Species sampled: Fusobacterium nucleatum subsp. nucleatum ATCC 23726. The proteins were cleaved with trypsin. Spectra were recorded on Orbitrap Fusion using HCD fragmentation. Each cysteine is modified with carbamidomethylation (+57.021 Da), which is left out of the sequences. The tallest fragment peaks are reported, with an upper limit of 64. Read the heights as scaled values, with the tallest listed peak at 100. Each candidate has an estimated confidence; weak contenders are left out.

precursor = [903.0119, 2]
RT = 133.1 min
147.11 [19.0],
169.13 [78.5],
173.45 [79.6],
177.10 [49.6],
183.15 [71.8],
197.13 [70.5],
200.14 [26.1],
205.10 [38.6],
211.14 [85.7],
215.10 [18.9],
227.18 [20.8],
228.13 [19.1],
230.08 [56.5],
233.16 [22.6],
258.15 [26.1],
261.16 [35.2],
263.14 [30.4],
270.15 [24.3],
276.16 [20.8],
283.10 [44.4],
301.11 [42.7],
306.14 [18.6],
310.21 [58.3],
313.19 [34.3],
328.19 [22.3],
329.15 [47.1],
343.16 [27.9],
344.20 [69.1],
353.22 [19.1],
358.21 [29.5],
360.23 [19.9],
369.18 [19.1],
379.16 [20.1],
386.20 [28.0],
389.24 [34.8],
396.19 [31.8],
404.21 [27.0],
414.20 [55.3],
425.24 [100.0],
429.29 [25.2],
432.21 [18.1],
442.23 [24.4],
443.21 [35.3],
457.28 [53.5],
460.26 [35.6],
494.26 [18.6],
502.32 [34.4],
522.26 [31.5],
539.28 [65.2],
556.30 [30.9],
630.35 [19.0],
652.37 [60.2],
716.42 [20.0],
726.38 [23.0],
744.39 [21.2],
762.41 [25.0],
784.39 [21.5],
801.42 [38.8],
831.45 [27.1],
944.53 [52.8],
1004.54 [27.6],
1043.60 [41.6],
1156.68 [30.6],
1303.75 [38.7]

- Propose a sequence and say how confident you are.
  GFTPVFLVLDDVLLEK
How sure: confident

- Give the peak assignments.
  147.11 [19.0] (y1),
169.13 [78.5] (?),
173.45 [79.6] (?),
177.10 [49.6] (a2),
183.15 [71.8] (?),
197.13 [70.5] (?),
200.14 [26.1] (?),
205.10 [38.6] (b2),
211.14 [85.7] (?),
215.10 [18.9] (?),
227.18 [20.8] (?),
228.13 [19.1] (?),
230.08 [56.5] (?),
233.16 [22.6] (?),
258.15 [26.1] (y2-H2O),
261.16 [35.2] (?),
263.14 [30.4] (?),
270.15 [24.3] (?),
276.16 [20.8] (y2),
283.10 [44.4] (?),
301.11 [42.7] (?),
306.14 [18.6] (b3),
310.21 [58.3] (?),
313.19 [34.3] (?),
328.19 [22.3] (VLD internal),
329.15 [47.1] (?),
343.16 [27.9] (?),
344.20 [69.1] (PVF internal),
353.22 [19.1] (?),
358.21 [29.5] (?),
360.23 [19.9] (VFL internal),
369.18 [19.1] (?),
379.16 [20.1] (?),
386.20 [28.0] (?),
389.24 [34.8] (y3),
396.19 [31.8] (?),
404.21 [27.0] (?),
414.20 [55.3] (?),
425.24 [100.0] (?),
429.29 [25.2] (?),
432.21 [18.1] (?),
442.23 [24.4] (?),
443.21 [35.3] (VLDD internal),
457.28 [53.5] (PVFL internal),
460.26 [35.6] (?),
494.26 [18.6] (?),
502.32 [34.4] (y4),
522.26 [31.5] (?),
539.28 [65.2] (?),
556.30 [30.9] (?),
630.35 [19.0] (?),
652.37 [60.2] (?),
716.42 [20.0] (y6),
726.38 [23.0] (?),
744.39 [21.2] (?),
762.41 [25.0] (b7),
784.39 [21.5] (?),
801.42 [38.8] (?),
831.45 [27.1] (y7),
944.53 [52.8] (y8),
1004.54 [27.6] (?),
1043.60 [41.6] (y9),
1156.68 [30.6] (y10),
1303.75 [38.7] (y11)